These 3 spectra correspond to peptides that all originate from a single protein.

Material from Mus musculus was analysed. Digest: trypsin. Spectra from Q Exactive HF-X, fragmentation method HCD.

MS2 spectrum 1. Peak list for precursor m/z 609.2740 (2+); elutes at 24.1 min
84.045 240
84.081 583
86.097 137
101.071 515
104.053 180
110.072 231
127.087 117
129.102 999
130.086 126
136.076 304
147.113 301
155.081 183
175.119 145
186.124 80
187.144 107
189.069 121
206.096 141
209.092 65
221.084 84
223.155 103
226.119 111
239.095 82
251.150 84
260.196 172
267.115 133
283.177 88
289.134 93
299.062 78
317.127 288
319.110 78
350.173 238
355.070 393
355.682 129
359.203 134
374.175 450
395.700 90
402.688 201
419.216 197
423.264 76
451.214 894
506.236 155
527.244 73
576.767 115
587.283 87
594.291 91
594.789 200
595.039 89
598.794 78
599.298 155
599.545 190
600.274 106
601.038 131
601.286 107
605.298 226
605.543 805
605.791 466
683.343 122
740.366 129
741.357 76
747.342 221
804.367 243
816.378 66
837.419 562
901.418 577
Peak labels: y1 at 175.119; y3 at 359.203; y4 at 506.236; y7 at 747.342; y7^2 at 374.175; y8 at 804.367; y8^2 at 402.688; y9 at 901.418; y9^2 at 451.214; b2 at 189.069; b3 at 317.127; y7-CH4SO at 683.343; y8-CH4SO at 740.366; y9-CH4SO at 837.419; y9-CH4SO^2 at 419.216; a3 at 289.134; parent-H2O^2 at 600.274; imm(Q-NH3) at 84.045; imm(Q) at 101.071; imm(M) at 104.053
First choice: MGQPGPGSM[Oxidation]PSR - 99%

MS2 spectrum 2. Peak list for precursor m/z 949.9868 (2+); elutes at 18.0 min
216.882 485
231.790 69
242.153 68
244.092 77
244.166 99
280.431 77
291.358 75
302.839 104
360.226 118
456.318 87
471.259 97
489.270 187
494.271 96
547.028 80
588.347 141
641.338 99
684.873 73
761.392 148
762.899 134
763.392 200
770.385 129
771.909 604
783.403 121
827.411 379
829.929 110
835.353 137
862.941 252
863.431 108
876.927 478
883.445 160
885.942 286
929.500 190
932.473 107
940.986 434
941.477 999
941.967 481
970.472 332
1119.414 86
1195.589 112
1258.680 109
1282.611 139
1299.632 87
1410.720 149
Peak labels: y3 at 360.226; y4 at 489.270; y9 at 929.500; y14^2 at 771.909; b2 at 242.153; b5 at 641.338; b7 at 883.445; b8 at 970.472; b11 at 1195.589; b12 at 1282.611; b13 at 1410.720; b14^2 at 770.385; b15^2 at 827.411; b16^2 at 876.927; y4-H2O at 471.259; y14-H2O^2 at 762.899; y14-NH3^2 at 763.392; b14-H2O^2 at 761.392; parent-H2O^2 at 940.986; parent-NH3^2 at 941.477; QD internal at 244.092
First choice: LQDQRQNSPAGSKENVK - 99%

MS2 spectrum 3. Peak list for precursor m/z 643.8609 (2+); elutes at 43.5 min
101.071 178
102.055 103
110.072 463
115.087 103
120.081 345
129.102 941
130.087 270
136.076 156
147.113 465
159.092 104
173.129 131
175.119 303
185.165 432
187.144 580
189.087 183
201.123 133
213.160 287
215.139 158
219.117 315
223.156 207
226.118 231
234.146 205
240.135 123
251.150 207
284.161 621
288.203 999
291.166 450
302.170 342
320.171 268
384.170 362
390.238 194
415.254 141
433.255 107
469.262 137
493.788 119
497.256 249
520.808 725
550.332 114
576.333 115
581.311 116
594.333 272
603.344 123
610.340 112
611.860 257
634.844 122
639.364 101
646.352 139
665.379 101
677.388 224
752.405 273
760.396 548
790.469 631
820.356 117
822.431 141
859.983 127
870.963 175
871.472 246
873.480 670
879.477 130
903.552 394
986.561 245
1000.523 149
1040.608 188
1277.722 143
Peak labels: y1 at 147.113; y2 at 234.146; y3 at 291.166; y4 at 390.238; y6 at 576.333; y7 at 677.388; y8 at 790.469; y9 at 903.552; y10 at 1040.608; y10^2 at 520.808; b3 at 384.170; b4 at 497.256; b5 at 610.340; y1-H2O at 129.102; y1-NH3 at 130.087; b3-CH4SO at 320.171; b4-CH4SO at 433.255; b8-H2O at 879.477; a2 at 219.117; a4 at 469.262; parent-CH4SO^2 at 611.860; imm(H) at 110.072
First choice: M[Oxidation]VHILTSVVGSK - 99%
Further peaks fit a co-eluting peptide: TSLILNKDDIR (2+), giving y1 at 175.119; b2 at 189.087; y2 at 288.203; b3 at 302.170; b4 at 415.254; y5 at 646.352; y6 at 760.396; y7 at 873.480; y8 at 986.561

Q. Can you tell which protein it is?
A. Ataxin-2 (Atxn2, O70305).

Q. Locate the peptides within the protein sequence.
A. MVHILTSVVGSK (238-249), MGQPGPGSMPSR (485-496), LQDQRQNSPAGSKENVK (720-736).

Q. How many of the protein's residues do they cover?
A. 41 of 1285 residues; coverage 3%.